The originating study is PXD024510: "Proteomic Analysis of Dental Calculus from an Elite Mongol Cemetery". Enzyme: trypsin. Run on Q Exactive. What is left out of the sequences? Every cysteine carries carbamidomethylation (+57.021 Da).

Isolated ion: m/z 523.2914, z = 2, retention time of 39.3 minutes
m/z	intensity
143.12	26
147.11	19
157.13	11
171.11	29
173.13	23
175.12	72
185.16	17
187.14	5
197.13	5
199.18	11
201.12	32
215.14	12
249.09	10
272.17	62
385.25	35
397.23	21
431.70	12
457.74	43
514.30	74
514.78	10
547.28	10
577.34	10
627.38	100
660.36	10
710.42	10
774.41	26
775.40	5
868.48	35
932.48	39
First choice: IGTM(ox)IEIPR
Confidence in the match: 50%
Other possibilities: IGTM(ox)IELPR (50%)
Fragment assignments (first sequence):
- a2+, 143.12
- b2+, 171.11
- y1+, 175.12
- internal-TM(ox), 249.09
- y2+, 272.17
- y3+, 385.25
- y8-H2O++, 457.74
- y4+, 514.30
- y5+, 627.38
- y6-CH4SO+, 710.42
- y8-CH4SO+, 868.48
- y8+, 932.48